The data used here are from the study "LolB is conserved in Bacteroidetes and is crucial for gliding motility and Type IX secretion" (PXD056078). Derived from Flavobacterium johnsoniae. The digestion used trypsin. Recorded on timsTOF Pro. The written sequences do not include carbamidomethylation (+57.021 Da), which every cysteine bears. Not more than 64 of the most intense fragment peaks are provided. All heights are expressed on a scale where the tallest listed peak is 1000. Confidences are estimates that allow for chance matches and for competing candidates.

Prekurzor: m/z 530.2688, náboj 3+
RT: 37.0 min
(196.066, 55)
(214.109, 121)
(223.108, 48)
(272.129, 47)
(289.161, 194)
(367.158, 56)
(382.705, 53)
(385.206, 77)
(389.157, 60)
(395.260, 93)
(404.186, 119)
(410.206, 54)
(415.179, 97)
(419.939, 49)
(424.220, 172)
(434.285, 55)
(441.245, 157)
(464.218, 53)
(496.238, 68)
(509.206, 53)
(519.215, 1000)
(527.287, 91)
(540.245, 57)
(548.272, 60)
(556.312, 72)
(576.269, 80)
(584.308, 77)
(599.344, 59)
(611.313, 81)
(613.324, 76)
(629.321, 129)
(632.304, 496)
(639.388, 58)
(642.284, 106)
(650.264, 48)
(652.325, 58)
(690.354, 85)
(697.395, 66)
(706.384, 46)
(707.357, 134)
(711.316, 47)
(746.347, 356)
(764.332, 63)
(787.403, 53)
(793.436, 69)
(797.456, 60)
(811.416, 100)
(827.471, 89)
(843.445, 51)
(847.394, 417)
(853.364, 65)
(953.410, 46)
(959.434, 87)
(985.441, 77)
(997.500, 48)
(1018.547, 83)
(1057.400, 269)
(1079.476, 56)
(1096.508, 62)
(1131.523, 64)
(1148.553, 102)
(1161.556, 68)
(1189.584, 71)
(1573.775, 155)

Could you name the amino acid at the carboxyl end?
It is arginine (R).

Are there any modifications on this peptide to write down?
No reportable modification.

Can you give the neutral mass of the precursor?
Mass (neutral) 1587.785 Da, computed as (m/z − 1.00728) × 3.

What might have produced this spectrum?
GGLNVSTLTNIDDNR, probability 99%

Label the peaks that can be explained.
- 289.161: y2
- 404.186: y3
- 424.220: b5-NH3
- 441.245: b5
- 519.215: y4
- 611.313: b7-H2O
- 629.321: b7
- 632.304: y5
- 746.347: y6
- 843.445: b9
- 847.394: y7
- 1131.523: y10-NH3
- 1148.553: y10

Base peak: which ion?
That peak, m/z 519.215, is y4: the last 4 residues (DDNR), charge 1+.